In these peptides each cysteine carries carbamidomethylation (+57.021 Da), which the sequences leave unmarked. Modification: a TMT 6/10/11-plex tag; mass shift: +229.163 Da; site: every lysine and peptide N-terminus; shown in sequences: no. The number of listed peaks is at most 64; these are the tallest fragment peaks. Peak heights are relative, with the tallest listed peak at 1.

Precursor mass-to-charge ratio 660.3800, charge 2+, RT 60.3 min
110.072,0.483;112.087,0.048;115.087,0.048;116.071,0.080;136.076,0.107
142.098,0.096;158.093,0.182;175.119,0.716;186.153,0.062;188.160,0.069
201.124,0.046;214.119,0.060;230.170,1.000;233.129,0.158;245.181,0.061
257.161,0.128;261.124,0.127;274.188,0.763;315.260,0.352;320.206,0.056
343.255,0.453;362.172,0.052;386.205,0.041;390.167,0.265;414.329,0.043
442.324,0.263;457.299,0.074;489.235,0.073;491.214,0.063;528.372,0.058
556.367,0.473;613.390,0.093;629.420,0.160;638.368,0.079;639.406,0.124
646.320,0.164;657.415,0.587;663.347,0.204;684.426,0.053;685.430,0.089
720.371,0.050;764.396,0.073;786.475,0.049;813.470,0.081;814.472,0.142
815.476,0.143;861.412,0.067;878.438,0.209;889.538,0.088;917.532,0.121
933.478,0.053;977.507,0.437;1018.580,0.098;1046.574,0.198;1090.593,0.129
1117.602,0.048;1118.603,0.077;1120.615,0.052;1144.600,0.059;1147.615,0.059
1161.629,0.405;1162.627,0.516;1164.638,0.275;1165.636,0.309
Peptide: IVNTPYEVR
Est. probability: 99%
Precursor error: +0.5 ppm
Intensity explained: 67%
Bond coverage: 7 of 8
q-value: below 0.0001
Protein: Transmembrane 9 superfamily member (TM9SF4, Q9V3N6)
Location: 89-97
Order not shown by the fragments: P5-Y6
Fragment matches:
112.087  imm R-NH3
136.076  imm Y
158.093  y1-NH3
175.119  y1
214.119  int VN
230.170  tag ion
233.129  int PY-CO
257.161  y2-NH3
261.124  int PY
274.188  y2
315.260  a1
343.255  b1
362.172  int TPY
386.205  y3-NH3
390.167  int PYE
414.329  a2
442.324  b2
489.235  int PYEV
491.214  int TPYE
528.372  a3
556.367  b3
629.420  a4
639.406  b4-H2O
646.320  y5-NH3
657.415  b4
663.347  y5
764.396  y6
861.412  y7-NH3
878.438  y7
889.538  a6
917.532  b6
977.507  y8
1018.580  a7
1046.574  b7

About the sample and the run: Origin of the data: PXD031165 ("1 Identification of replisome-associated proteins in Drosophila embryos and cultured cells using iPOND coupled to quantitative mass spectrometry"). Sample source (organism): Drosophila melanogaster. iPOND (isolation of proteins on nascent DNA) coupled to TMT quantitative proteomics was used to identify replication fork-associated proteins in post-MZT Drosophila embryos and cultured S2 cells. EdU pulse-labelled samples were compared with thymidine chase controls across biological replicates multiplexed in one TMT experiment per system. Recorded for this sample: extract: iPOND streptavidin pull-down of EdU-labelled nascent chromatin; multiplexed conditions: EdU pulse and thymidine chase replicates. The protein sample was treated with trypsin for digestion. Fragment ions were generated by HCD.